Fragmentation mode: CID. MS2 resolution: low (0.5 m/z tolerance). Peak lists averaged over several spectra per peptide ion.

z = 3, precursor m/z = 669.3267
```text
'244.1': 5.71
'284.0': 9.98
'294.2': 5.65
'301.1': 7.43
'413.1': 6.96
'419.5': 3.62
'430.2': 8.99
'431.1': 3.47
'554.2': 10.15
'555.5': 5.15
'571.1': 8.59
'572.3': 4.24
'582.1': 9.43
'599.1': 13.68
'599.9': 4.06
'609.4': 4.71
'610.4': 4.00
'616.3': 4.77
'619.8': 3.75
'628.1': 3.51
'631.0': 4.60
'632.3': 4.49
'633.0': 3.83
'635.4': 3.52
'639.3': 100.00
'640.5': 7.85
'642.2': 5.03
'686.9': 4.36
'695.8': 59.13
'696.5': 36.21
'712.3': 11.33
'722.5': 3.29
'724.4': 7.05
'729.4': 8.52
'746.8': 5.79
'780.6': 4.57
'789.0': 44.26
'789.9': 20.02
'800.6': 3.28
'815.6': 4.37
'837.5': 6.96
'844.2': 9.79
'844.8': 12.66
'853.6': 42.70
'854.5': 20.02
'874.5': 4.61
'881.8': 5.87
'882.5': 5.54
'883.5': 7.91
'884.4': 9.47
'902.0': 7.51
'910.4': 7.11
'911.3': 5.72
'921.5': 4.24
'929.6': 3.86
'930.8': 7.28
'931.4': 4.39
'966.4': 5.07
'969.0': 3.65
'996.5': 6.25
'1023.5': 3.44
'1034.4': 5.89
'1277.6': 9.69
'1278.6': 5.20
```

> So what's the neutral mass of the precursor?
The value is 2004.958 Da, the product of (m/z − 1.00728) and 3.

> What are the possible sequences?
WNEWIPDVELDDLHPK (firm)

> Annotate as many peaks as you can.
y11++ (639.3) | y12++ (695.8) | y13++ (789.0) | y14++ (853.6) | b4-NH3 (599.1) | y14-H2O++ or y14-NH3++ (844.8) | b5-NH3 (712.3) | b2-NH3 (284.0) | y11 (1277.6) | y10-H2O++ or y10-NH3++ (582.1) | b3 (430.2) | b5 (729.4) | b2 (301.1) | y15++ (910.4) | y6 (724.4) | b3-NH3 (413.1) | y7 (837.5) | y2 (244.1) | y11 M+1 (1278.6) | y8 (966.4) | b4 (616.3) | y5 (609.4) | b4-NH3 M+1 (599.9) | b3 M+1 (431.1)

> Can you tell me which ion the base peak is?
m/z 639.3 is due to y11++, that is, the last 11 residues (PDVELDDLHPK), charge 2+.

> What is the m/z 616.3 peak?
The ion observed at m/z 616.3 is b4. It represents the first 4 residues (WNEW), charge 1+.

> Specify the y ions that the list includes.
y2, y5, y6, y7, y8, y11, y12, y13, y14 and y15.

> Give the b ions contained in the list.
b2, b3, b4 and b5.